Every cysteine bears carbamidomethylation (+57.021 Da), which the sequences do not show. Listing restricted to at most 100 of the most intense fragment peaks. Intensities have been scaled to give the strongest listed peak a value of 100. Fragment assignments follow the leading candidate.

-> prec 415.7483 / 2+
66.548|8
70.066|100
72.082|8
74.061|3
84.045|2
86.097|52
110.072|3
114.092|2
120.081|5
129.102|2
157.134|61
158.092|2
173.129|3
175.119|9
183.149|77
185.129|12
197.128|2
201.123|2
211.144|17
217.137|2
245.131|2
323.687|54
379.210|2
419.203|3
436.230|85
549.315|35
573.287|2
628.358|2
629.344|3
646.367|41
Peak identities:
| m/z | ion |
|---|---|
| 175.119 | y1 |
| 379.210 | y3 |
| 436.230 | y4 |
| 549.315 | y5 |
| 646.367 | y6 |
| 323.687 | y6^2 |
| 185.129 | b2 |
| 158.092 | y1-NH3 |
| 419.203 | y4-NH3 |
| 629.344 | y6-NH3 |
| 157.134 | a2 |
| 183.149 | internal IP-CO |
| 211.144 | internal IP |
| 70.066 | immonium P |
| 86.097 | immonium L/I |
| 120.081 | immonium F |
Peptide call: AIPIGGFR (99%)
Modified residues: none
Chemical formula: C39H63N11O9
Monoisotopic mass: 829.4810 Da
Precursor error: +1.2 ppm
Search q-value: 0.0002
Protein's organism: Myxococcus xanthus
Order taken from the database: A1-I2, G6-F7

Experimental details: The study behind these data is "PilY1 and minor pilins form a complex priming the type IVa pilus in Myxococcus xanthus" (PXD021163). Sample source (organism): Myxococcus xanthus DK 1622. Sample conditions: strain: DK1622 derivative. Protease: trypsin. Spectra from Q Exactive.